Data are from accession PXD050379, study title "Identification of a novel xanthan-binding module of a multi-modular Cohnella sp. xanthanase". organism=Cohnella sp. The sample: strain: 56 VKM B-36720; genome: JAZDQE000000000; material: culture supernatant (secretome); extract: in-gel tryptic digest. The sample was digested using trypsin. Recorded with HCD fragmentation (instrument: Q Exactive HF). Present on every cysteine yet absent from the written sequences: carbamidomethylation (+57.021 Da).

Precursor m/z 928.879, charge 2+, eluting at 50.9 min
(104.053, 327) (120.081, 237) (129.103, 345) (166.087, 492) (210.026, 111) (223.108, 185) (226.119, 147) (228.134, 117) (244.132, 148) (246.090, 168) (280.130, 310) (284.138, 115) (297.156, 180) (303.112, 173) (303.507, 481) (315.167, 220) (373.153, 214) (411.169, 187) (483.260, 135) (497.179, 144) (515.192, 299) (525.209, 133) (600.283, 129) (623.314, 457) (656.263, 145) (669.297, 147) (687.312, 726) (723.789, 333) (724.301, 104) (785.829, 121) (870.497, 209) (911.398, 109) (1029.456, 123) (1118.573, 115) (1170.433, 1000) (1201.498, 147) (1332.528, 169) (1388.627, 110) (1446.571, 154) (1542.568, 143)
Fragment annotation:
  1170.433 y13
  687.312 b7
  166.087 y1
  623.314 b7-64
  723.789 b16^2
  104.053 immonium M
  280.130 y3
  515.192 int. PGGMGD
  120.081 immonium F
  315.167 b3
  373.153 int. PAGM[+15.9949]
  411.169 y4
  223.108 y2
  297.156 b3-18
  303.112 int. GGMG
  1332.528 b14
  246.090 int. GGM
  1446.571 b16
  244.132 b2
  226.119 b2-18
  669.297 b7-18
  1201.498 b13
  656.263 y7
  1542.568 y17
  483.260 b5
  525.209 y6
  1029.456 b11
Possible identities:
1) DKAPAGM[+15.9949]PGGMGDMGGMGGF [99%]
Monoisotopic mass: 1855.7361 Da; Share of listed intensity explained: 76%; Protein: Chaperonin GroEL (groL, A0ABT6TC91); Residues: 525-544; Neutral mass: 1855.743 Da; Stretches of unproven order: D1-K2, P4-A5, G6-M7, P8-M11, G12-D13